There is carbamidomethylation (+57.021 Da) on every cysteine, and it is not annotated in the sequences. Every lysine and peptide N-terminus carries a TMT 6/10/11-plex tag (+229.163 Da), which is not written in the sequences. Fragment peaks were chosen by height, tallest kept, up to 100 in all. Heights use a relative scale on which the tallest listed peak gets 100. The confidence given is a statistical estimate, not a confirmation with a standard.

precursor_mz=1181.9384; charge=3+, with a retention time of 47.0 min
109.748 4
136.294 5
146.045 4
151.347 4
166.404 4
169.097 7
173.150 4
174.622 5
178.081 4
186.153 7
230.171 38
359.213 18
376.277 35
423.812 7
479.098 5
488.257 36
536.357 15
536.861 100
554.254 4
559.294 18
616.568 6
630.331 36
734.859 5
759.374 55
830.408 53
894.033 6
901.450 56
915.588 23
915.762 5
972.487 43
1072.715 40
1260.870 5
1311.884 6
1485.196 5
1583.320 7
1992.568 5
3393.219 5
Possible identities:
1. EEAAEAAAPASQN(+0.98)GDDLENLEDPEKLK via the M+1 peak [80%]
Precursor neutral mass: 3542.793 Da (M+1 peak)
Peak annotations: 376.277 (y1); 423.812 (y3 2+); 1072.715 (y5); 536.861 (y5 2+); 359.213 (b1); 488.257 (b2); 559.294 (b3); 630.331 (b4); 759.374 (b5); 830.408 (b6); 901.450 (b7); 972.487 (b8); 169.097 (int. AP); 230.171 (tag ion)

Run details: The sample was sourced from Mus musculus. Sample conditions: strain: C57BL/6 background; material: tibialis anterior muscle; health: mixed: healthy and Duchenne muscular dystrophy models; time: 80 weeks of age; multiplexed genotypes: wild type, mdx, mdx52 (3 mice each); fraction: IEF fraction 05. Protein digestion was performed with trypsin. Acquisition: HCD on Q Exactive.